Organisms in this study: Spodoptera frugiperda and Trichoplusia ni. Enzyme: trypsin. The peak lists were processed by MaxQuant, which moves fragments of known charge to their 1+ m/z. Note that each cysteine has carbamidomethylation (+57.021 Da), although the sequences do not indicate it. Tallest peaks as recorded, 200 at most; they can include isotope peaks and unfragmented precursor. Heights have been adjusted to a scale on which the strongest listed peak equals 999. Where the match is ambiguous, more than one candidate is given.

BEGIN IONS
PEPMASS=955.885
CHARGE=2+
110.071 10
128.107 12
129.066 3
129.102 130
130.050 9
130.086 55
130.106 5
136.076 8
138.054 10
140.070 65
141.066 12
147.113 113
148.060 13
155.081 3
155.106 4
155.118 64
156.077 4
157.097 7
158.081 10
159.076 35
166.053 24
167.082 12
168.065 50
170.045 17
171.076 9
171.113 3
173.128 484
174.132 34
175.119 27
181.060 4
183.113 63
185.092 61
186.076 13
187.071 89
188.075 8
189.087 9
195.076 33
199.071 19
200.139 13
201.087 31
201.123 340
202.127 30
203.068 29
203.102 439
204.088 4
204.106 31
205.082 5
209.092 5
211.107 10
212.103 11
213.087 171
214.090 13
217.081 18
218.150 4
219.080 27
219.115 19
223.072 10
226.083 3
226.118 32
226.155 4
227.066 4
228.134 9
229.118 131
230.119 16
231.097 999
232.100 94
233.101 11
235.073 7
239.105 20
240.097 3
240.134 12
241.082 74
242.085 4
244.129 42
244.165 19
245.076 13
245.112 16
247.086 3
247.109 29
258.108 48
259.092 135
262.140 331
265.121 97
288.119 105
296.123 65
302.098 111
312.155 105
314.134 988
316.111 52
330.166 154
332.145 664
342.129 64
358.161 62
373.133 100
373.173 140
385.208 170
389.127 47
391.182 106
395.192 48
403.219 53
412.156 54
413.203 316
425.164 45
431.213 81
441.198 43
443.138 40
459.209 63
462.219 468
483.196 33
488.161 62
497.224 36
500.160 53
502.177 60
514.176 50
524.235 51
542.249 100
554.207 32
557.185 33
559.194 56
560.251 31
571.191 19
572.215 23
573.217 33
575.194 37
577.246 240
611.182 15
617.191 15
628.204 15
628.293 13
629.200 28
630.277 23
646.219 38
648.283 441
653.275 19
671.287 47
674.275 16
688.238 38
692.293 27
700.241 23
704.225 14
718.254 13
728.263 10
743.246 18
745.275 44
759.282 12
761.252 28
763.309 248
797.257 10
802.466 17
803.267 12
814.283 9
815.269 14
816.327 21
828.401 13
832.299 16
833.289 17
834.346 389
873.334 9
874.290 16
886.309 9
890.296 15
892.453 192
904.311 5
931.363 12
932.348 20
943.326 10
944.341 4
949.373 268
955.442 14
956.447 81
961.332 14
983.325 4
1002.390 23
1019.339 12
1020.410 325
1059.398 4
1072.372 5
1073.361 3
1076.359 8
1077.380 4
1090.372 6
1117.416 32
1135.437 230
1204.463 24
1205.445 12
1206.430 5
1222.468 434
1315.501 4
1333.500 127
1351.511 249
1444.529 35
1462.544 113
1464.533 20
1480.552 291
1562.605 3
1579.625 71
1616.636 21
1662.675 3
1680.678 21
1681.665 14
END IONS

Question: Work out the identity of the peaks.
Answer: 173.13 int TV-28, 174.13 int TV-28 M+1, 183.11 int TV-18, 187.07 y2-18, 188.08 y2-18 M+1, 189.09 int ES-28, 199.07 int ES-18, 200.14 int KA, 201.09 int AE, 201.12 int TV, 202.13 int TV M+1, 203.10 a2, 204.11 a2 M+1, 205.08 y2, 211.11 int VE-18, 213.09 b2-18, 214.09 b2-18 M+1, 217.08 int ES, 227.07 int ED-18, 229.12 int VE, 230.12 int VE M+1, 231.10 b2, 232.10 b2 M+1, 233.10 b2 M+2, 241.08 int EE-18, 242.09 int EE-18 M+1, 244.13 int DK, 245.08 int ED, 258.11 int ADA, 259.09 int EE, 302.10 int DAD, 312.16 int ETV-18, 314.13 b3-18, 316.11 int DAE, 330.17 int ETV, 332.15 b3, 358.16 int VEE, 373.13 int DADA, 373.17 int EDK, 389.13 int SDAD, 403.22 a4, 413.20 b4-18, 431.21 b4, 459.21 int ETVE, 542.25 b5-18, 560.25 b5, 577.25 y5, 630.28 y6-18, 648.28 y6, 671.29 b6-18, 763.31 y7, 834.35 y8, 931.36 y9-18, 932.35 y9-17, 949.37 y9, 1020.41 y10, 1135.44 y11, 1204.46 y12-18, 1205.45 y12-17, 1222.47 y12, 1333.50 y13-18, 1351.51 y13, 1462.54 y14-18, 1480.55 y14, 1562.61 y15-17, 1579.63 y15, 1680.68 y16

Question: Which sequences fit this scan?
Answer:
1. TETVEESDADADAEDKAD: 0.98

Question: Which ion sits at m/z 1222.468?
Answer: m/z 1222.468 is labelled y12, which refers to the last 12 residues (SDADADAEDKAD), charge 1+.